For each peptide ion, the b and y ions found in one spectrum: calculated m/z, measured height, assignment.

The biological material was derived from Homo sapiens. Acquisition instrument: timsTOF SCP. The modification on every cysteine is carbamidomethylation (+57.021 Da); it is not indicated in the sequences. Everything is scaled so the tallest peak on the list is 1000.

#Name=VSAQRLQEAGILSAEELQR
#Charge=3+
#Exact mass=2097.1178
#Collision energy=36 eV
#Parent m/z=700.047
|m/z|RA|assignment|
|-----|-----|-----|
|303.178|472|y2|
|386.203|399|b4|
|416.262|497|y3|
|416.712|1000|y7++|
|456.749|638|b8++|
|473.254|687|y8++|
|520.778|546|b10++|
|542.305|552|b5|
|545.304|166|y4|
|577.320|810|b11++|
|633.862|479|b12++|
|655.389|411|b6|
|658.346|650|y12++|
|674.347|153|y5|
|677.378|577|b13++|
|745.384|503|y6|
|783.447|552|b7|
|832.416|871|y7|
|856.968|276|y15++|
|945.500|374|y8|
|962.510|785|b18++|
|983.527|399|b9|
|1000.032|552|y18++|
|1040.548|74|b10|
|1115.605|632|y10|
|1153.632|417|b11|
END

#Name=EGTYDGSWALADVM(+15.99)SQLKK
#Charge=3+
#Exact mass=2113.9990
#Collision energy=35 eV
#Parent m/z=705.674
|m/z|RA|assignment|
|-----|-----|-----|
|288.119|725|b3|
|388.292|564|y3|
|451.182|557|b4|
|518.279|772|y9++|
|610.339|631|y11++|
|623.231|597|b6|
|703.379|805|y12++|
|750.418|443|y6|
|775.406|322|y14++|
|832.919|1000|y15++|
|849.486|523|y7|
|914.451|758|y16++|
|964.513|543|y8|
|1035.550|477|y9|
END

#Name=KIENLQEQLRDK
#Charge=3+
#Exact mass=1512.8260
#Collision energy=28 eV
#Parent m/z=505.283
|m/z|RA|assignment|
|-----|-----|-----|
|243.140|528|b4++|
|266.166|538|y4++|
|371.229|443|b3|
|418.241|283|y3|
|485.272|514|b4|
|531.325|392|y4|
|572.309|476|y9++|
|598.356|958|b5|
|636.831|476|y10++|
|659.383|618|y5|
|684.367|684|b11++|
|693.373|688|y11++|
|726.414|415|b6|
|788.426|1000|y6|
|855.457|226|b7|
|916.485|344|y7|
|1029.569|307|y8|
END

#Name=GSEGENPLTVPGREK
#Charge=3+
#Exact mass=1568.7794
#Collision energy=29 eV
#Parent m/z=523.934
|m/z|RA|assignment|
|-----|-----|-----|
|293.669|352|y5++|
|343.203|503|y6++|
|460.167|242|b5|
|489.278|64|y4|
|498.795|359|y9++|
|555.817|587|y10++|
|574.210|309|b6|
|586.331|1000|y5|
|648.849|269|y12++|
|671.263|369|b7|
|685.399|164|y6|
|713.370|258|y13++|
|784.347|215|b8|
|786.447|386|y7|
|885.395|389|b9|
|899.531|339|y8|
|996.584|376|y9|
|1239.669|185|y11|
END

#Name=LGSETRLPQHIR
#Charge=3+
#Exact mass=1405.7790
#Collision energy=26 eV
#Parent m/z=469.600
|m/z|RA|assignment|
|-----|-----|-----|
|322.672|314|b6++|
|425.262|290|y3|
|460.283|288|y7++|
|510.807|509|y8++|
|553.320|406|y4|
|575.328|398|y9++|
|618.844|235|y10++|
|644.336|193|b6|
|647.355|1000|y11++|
|650.373|267|y5|
END

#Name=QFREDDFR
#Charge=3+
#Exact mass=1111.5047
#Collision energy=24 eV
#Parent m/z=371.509
|m/z|RA|assignment|
|-----|-----|-----|
|322.187|714|y2|
|419.196|565|y6++|
|432.235|174|b3|
|437.214|497|y3|
|492.730|702|y7++|
|552.241|286|y4|
|561.278|1000|b4|
|676.305|509|b5|
|681.284|292|y5|
END

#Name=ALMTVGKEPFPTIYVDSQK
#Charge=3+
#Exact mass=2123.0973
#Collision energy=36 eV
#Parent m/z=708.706
|m/z|RA|assignment|
|-----|-----|-----|
|275.171|145|y2|
|316.169|171|b3|
|351.204|84|b7++|
|362.203|448|y3|
|370.185|151|y6++|
|415.726|192|b8++|
|417.217|273|b4|
|426.727|182|y7++|
|464.252|145|b9++|
|477.230|229|y4|
|477.251|139|y8++|
|516.285|304|b5|
|525.777|1000|y9++|
|537.786|210|b10++|
|573.307|114|b6|
|576.299|584|y5|
|586.313|168|b11++|
|599.311|176|y10++|
|636.836|283|b12++|
|647.838|55|y11++|
|701.401|283|b7|
|712.359|159|y12++|
|739.362|718|y6|
|776.406|128|y13++|
|804.917|287|y14++|
|824.444|117|b15++|
|830.444|425|b8|
|852.446|480|y7|
|854.451|210|y15++|
|904.975|442|y16++|
|927.497|31|b9|
|953.494|461|y8|
|970.495|150|y17++|
|1050.547|358|y9|
|1074.565|190|b10|
|1197.615|146|y10|
|1272.666|103|b12|
|1294.668|170|y11|
|1423.710|104|y12|
END

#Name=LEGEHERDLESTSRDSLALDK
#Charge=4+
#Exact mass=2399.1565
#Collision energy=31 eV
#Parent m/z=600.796
|m/z|RA|assignment|
|-----|-----|-----|
|243.134|391|b2|
|262.140|335|y2|
|300.155|590|b3|
|375.224|739|y3|
|429.198|410|b4|
|502.772|640|y9++|
|540.259|925|b9++|
|596.812|571|y11++|
|604.781|416|b10++|
|646.377|559|y6|
|661.333|665|y12++|
|717.875|1000|y13++|
|775.389|180|y14++|
|877.901|317|b15++|
|917.505|193|y8|
|921.417|944|b16++|
|966.428|335|b8|
|1013.477|789|b18++|
|1079.512|447|b9|
END

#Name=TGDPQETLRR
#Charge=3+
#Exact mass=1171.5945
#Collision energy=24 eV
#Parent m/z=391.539
|m/z|RA|assignment|
|-----|-----|-----|
|274.103|241|b3|
|337.701|231|y5++|
|401.730|293|y6++|
|444.304|149|y3|
|450.257|1000|y7++|
|499.215|159|b5|
|507.770|556|y8++|
|536.281|467|y9++|
|545.352|367|y4|
|628.257|129|b6|
|674.394|206|y5|
|802.453|122|y6|
END

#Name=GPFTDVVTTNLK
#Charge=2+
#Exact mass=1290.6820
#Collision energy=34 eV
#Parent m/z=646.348
|m/z|RA|assignment|
|-----|-----|-----|
|260.197|255|y2|
|302.150|184|b3|
|374.240|128|y3|
|403.198|255|b4|
|475.287|509|y4|
|518.225|335|b5|
|576.335|1000|y5|
|617.293|110|b6|
|675.404|769|y6|
|716.361|182|b7|
|774.472|287|y7|
|817.409|106|b8|
|889.499|499|y8|
|918.457|144|b9|
|990.547|297|y9|
|1137.615|210|y10|
|1145.584|100|b11|
END

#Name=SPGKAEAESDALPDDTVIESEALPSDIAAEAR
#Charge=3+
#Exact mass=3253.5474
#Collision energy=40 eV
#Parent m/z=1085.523
|m/z|RA|assignment|
|-----|-----|-----|
|375.199|310|y3|
|446.236|470|y4|
|465.238|509|y9++|
|517.273|310|y5|
|521.780|362|y10++|
|522.236|432|b11++|
|630.357|181|y6|
|641.325|230|b7|
|729.857|268|y14++|
|770.368|209|b8|
|786.399|474|y15++|
|832.416|216|y8|
|842.389|303|b17++|
|898.931|87|b18++|
|929.469|1000|y9|
|963.452|428|b19++|
|972.427|125|b10|
|1006.968|129|b20++|
|1042.553|491|y10|
|1050.011|206|y20++|
|1071.490|258|b21++|
|1107.008|355|b22++|
|1113.590|185|y11|
|1156.548|185|b12|
|1163.550|282|b23++|
|1242.632|136|y12|
|1329.664|219|y13|
|1369.648|286|b27++|
|1458.707|321|y14|
|1483.655|202|b15|
END

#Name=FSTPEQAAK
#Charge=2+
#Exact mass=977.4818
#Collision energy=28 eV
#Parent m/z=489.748
|m/z|RA|assignment|
|-----|-----|-----|
|218.150|155|y2|
|289.187|223|y3|
|417.246|349|y4|
|546.288|189|y5|
|643.341|1000|y6|
|744.389|232|y7|
|831.421|276|y8|
END